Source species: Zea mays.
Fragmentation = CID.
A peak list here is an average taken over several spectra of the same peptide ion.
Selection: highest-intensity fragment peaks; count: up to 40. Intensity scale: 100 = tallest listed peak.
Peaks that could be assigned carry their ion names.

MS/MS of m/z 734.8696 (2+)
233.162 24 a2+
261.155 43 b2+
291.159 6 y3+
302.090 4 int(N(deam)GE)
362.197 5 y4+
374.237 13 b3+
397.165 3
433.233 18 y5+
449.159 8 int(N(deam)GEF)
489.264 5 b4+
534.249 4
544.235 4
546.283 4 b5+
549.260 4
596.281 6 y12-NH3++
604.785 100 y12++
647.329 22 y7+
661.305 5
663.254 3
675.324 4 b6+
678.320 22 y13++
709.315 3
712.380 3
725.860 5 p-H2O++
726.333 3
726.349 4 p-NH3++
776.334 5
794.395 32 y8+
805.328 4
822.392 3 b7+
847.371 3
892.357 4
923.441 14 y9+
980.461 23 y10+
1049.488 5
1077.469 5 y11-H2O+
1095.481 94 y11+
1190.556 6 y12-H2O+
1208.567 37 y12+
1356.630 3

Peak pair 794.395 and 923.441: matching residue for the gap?
With a residue mass of 129.043, glutamate (E) matches the gap of 129.046.

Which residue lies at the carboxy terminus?
Residue: lysine (K).

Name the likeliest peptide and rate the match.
{"LFIN(deam)GEFVDAASGK": "99%"}

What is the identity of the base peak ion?
You are looking at y12++ at m/z 604.785, which corresponds to the last 12 residues (INGEFVDAASGK), charge 2+.

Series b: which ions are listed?
b2, b3, b4, b5, b6 and b7.

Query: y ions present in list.
y3, y4, y5, y7, y8, y9, y10, y11, y12 and y13.